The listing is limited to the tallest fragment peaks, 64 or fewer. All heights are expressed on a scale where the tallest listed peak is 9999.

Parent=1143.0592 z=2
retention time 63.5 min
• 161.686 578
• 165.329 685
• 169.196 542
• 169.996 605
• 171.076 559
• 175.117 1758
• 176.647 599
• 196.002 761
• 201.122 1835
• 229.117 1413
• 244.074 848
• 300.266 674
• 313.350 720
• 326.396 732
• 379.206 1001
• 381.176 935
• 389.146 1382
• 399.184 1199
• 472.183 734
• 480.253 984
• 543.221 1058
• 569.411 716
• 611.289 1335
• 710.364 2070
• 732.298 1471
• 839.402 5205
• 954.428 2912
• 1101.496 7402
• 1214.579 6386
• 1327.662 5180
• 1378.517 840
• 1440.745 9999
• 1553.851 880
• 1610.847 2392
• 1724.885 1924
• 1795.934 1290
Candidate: DLC(cam)TANGILLIFDEVMTGFR (99%)
Mods: carbamidomethylation on C3
Molecular formula: C101H161N25O31S2
Monoisotopic mass: 2284.1232 Da
Error: -8.5 ppm
Intensity explained: 83%
Cleavages seen: 17 of 19
Organism: Flavobacterium johnsoniae
Measured neutral mass: 2284.104 Da
Residues the ladder does not order: D1-L2, G18-F19
Fragment annotation:
* 175.117 = y1 +R
* 379.206 = y3 +GF
* 480.253 = y4 +T
* 611.289 = y5 +M
* 710.364 = y6 +V
* 839.402 = y7 +E
* 954.428 = y8 +D
* 1101.496 = y9 +F
* 1214.579 = y10 +I
* 1327.662 = y11 +L
* 1440.745 = y12 +L
* 1610.847 = y14 +GI
* 1724.885 = y15 +N
* 1795.934 = y16 +A
* 229.117 = b2 +DL
* 389.146 = b3 +C(cam)
* 732.298 = b7
* 472.183 = b4-H2O
* 543.221 = b5-H2O
* 201.122 = a2

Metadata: organism=Flavobacterium johnsoniae UW101. Sample details: strain: UW101; material: soluble fraction; extract: SDS-PAGE gel bands, trypsin digest. The peptides result from digestion with trypsin. Spectra were acquired on Orbitrap Fusion Lumos.